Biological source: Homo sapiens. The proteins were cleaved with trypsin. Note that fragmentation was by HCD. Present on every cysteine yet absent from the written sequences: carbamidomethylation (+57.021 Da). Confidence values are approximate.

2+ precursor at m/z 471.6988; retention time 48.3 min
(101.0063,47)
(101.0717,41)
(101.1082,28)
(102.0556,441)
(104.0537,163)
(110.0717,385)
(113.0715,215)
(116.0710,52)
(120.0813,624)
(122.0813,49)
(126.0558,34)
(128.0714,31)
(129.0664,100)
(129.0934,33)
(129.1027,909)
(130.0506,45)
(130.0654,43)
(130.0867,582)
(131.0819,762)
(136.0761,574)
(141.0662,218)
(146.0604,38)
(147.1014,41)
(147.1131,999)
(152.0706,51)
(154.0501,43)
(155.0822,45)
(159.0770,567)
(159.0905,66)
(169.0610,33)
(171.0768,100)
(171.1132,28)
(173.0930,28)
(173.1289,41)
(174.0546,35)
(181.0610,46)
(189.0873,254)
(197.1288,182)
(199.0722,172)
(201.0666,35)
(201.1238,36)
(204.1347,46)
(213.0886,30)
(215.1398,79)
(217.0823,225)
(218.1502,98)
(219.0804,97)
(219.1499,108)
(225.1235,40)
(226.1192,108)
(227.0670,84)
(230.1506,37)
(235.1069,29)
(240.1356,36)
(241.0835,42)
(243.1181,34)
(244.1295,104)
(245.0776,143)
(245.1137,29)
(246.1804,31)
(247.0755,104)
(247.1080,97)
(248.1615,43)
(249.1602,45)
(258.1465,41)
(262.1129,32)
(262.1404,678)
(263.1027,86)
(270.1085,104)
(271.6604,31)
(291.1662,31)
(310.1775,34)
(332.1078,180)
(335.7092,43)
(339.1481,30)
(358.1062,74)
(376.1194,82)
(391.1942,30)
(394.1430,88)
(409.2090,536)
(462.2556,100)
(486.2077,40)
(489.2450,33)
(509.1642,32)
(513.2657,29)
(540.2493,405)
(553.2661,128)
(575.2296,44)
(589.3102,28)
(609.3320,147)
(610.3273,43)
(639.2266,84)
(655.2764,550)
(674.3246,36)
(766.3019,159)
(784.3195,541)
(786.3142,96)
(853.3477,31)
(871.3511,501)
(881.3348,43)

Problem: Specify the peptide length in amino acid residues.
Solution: Length: 8 residues.

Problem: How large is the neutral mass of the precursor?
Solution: In daltons, 941.383, from (m/z − 1.00728) × 2.

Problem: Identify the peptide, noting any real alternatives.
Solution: ASQ[Deamidated]DMFDK
Reliability: 0.99

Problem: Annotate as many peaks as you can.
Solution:
imm K: 101.11
imm M: 104.05
imm F: 120.08
y1-H2O+: 129.10
y1-NH3+: 130.09
a2+: 131.08
b2-H2O+: 141.07
y1+: 147.11
b2+: 159.08
internal SQ[Deamidated]-CO: 189.09
internal SQ[Deamidated]-H2O: 199.07
internal SQ[Deamidated]: 217.08
internal DM-CO: 219.08
internal FD-CO: 235.11
y2-H2O+: 244.13
internal Q[Deamidated]D: 245.08
y2-NH3+: 245.11
internal DM: 247.08
y4-NH3++: 262.11
y2+: 262.14
internal FD: 263.10
b3-H2O+: 270.11
internal SQ[Deamidated]D: 332.11
internal Q[Deamidated]DM: 376.12
y3-H2O+: 391.19
internal DMF: 394.14
y3+: 409.21
y4+: 540.25
y5+: 655.28
y6-H2O+: 766.30
y6+: 784.32
y7-H2O+: 853.35
y7+: 871.35

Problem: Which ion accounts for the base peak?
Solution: Assignment for m/z 147.1131: y1+, i.e. the last residue (K), charge 1+.

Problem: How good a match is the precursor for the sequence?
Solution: That is an error of +3.2 ppm, since the calculated m/z is 471.6973.

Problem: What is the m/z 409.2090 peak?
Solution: The m/z 409.2090 peak is y3+, meaning the last 3 residues (FDK), charge 1+.